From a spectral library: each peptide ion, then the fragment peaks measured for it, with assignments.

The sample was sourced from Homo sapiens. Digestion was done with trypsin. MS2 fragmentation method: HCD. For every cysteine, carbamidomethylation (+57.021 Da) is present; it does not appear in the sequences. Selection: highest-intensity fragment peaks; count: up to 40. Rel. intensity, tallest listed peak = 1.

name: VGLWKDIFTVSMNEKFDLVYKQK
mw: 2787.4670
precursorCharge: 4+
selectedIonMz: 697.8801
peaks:
> 120.082 ... 0.577 (immonium F)
> 129.103 ... 0.435 (a2)
> 136.077 ... 0.121 (immonium Y)
> 159.093 ... 0.261 (immonium W)
> 173.130 ... 0.165 (internal TV-CO)
> 201.125 ... 0.102 (internal TV)
> 240.136 ... 0.123
> 257.162 ... 0.117 (y2-H2O)
> 258.146 ... 0.214 (y2-NH3)
> 275.173 ... 0.225 (y2)
> 292.168 ... 0.129 (internal YK)
> 298.156 ... 0.089
> 315.185 ... 0.083 (internal WK)
> 392.742 ... 0.094
> 403.268 ... 0.156 (y3)
> 456.263 ... 0.091 (b4)
> 521.793 ... 0.082 (b9-H2O++)
> 566.334 ... 0.458 (y4)
> 584.845 ... 0.089 (y9++)
> 665.401 ... 0.135 (y5)
> 706.390 ... 0.166 (y11++)
> 771.911 ... 0.193 (y12++)
> 772.409 ... 0.240 (y12++ isotope)
> 778.482 ... 0.111 (y6)
> 806.915 ... 0.167 (y13-NH3++)
> 812.472 ... 0.369 (b7)
> 815.425 ... 0.730 (y13++)
> 815.925 ... 1.000 (y13++ isotope)
> 864.961 ... 0.256 (y14++)
> 865.458 ... 0.326 (y14++ isotope)
> 893.507 ... 0.109 (y7)
> 897.142 ... 0.136 (y22+++)
> 915.484 ... 0.262 (y15++)
> 959.541 ... 0.189 (b8)
> 989.522 ... 0.130
> 1040.585 ... 0.187 (y8)
> 1042.581 ... 0.291 (b9-H2O)
> 1060.593 ... 0.176 (b9)
> 1103.575 ... 0.156 (b19-NH3++)
> 1168.680 ... 0.146 (y9)
Est. probability: 99%

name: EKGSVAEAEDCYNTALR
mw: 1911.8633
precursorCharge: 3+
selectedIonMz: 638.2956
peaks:
> 102.055 ... 0.379 (a1)
> 120.081 ... 0.216
> 129.103 ... 0.223
> 133.043 ... 0.225 (immonium C(cam))
> 133.127 ... 0.184
> 136.076 ... 0.679 (immonium Y)
> 175.090 ... 0.140
> 175.119 ... 0.349 (y1)
> 201.087 ... 0.354 (internal AE)
> 203.085 ... 0.333
> 208.159 ... 0.135
> 240.135 ... 0.173 (b2-H2O)
> 288.204 ... 0.145 (y2)
> 359.240 ... 0.337 (y3)
> 460.288 ... 0.526 (y4)
> 483.255 ... 0.154 (b5-H2O)
> 501.924 ... 0.599
> 534.583 ... 0.196
> 554.294 ... 0.137 (b6-H2O)
> 557.309 ... 0.157 (y5-NH3)
> 572.300 ... 0.144 (b6)
> 574.331 ... 1.000 (y5)
> 606.858 ... 0.159
> 625.382 ... 0.191
> 683.333 ... 0.149 (b7-H2O)
> 701.348 ... 0.331 (b7)
> 703.853 ... 0.158
> 715.411 ... 0.343
> 720.372 ... 0.154 (y6-NH3)
> 737.394 ... 0.800 (y6)
> 752.381 ... 0.663
> 752.868 ... 0.210
> 755.418 ... 0.158
> 772.386 ... 0.213 (b8)
> 785.449 ... 0.222
> 801.369 ... 0.413
> 897.424 ... 0.428 (y7)
> 997.558 ... 0.214
> 1012.452 ... 0.572 (y8)
> 1141.494 ... 0.169 (y9)
Est. probability: 99%

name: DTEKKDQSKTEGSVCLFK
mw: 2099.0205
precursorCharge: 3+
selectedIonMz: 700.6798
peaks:
> 102.055 ... 0.088 (immonium E)
> 104.017 ... 0.059
> 120.081 ... 0.163 (immonium F)
> 129.102 ... 1.000 (y1-H2O)
> 130.086 ... 0.109 (y1-NH3)
> 147.112 ... 0.195 (y1)
> 172.071 ... 0.095
> 189.086 ... 0.103 (a2)
> 199.071 ... 0.079 (b2-H2O)
> 216.133 ... 0.101 (internal SK)
> 217.081 ... 0.081 (b2)
> 240.133 ... 0.087
> 271.139 ... 0.074
> 294.180 ... 0.145 (y2)
> 328.113 ... 0.061 (b3-H2O)
> 343.178 ... 0.076
> 530.766 ... 0.223 (b9++)
> 567.296 ... 0.069 (y4)
> 581.289 ... 0.065 (b10++)
> 645.348 ... 0.071
> 645.809 ... 0.063 (b11++)
> 647.350 ... 0.120
> 649.601 ... 0.104
> 649.853 ... 0.066
> 662.338 ... 0.078 (y17+++)
> 667.343 ... 0.077
> 674.328 ... 0.057
> 685.350 ... 0.348
> 694.676 ... 0.157 (parent-H2O+++)
> 695.009 ... 0.253 (parent-NH3+++)
> 717.344 ... 0.059 (b6)
> 749.861 ... 0.064 (y13++)
> 784.420 ... 0.070
> 810.415 ... 0.200 (y7)
> 813.908 ... 0.121 (y14++)
> 847.388 ... 0.061 (b15++)
> 877.957 ... 0.076 (y15++)
> 903.928 ... 0.080 (b16++)
> 939.461 ... 0.142 (y8)
> 1040.505 ... 0.240 (y9)
Est. probability: 99%